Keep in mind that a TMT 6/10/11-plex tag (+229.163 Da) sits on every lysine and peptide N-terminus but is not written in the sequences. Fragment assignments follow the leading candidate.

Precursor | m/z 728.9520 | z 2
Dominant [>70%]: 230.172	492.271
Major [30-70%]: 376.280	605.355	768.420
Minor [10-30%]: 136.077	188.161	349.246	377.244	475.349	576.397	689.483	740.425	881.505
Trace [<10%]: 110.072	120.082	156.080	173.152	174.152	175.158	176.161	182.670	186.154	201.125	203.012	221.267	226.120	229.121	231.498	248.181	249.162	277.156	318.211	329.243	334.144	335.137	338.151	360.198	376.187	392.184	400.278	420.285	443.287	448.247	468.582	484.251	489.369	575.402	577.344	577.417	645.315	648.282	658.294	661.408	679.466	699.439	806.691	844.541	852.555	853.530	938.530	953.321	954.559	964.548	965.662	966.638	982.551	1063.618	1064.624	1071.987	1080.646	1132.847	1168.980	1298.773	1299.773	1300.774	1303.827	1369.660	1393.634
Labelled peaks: 376.28 (y1 +K); 475.35 (y2 +V); 576.40 (y3 +T); 689.48 (y4 +I); 852.56 (y5 +Y); 377.24 (b1 +F); 492.27 (b2 +D); 605.36 (b3 +L); 768.42 (b4 +Y); 881.51 (b5 +I); 982.55 (b6 +T); 964.55 (b6-H2O); 1063.62 (b7-H2O); 349.25 (a1); 740.43 (a4); 954.56 (a6); 201.13 (TV internal); 229.12 (DL internal); 249.16 (LY-CO internal); 277.16 (LY internal); 392.18 (DLY internal); 120.08 (imm(F)); 136.08 (imm(Y)); 230.17 (tag ion); 1064.62 (b7-H2O M+1)
Interpretation: FDLYITVK
Confidence: firm
Competing matches: -
Calculated mass: 1455.8743 Da
Precursor error: +10.4 ppm
Explained intensity: 75%
Bond coverage: 7 of 7
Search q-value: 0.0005
Residues whose order the peaks leave open: none

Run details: The protease used was trypsin. The fragments were produced by HCD.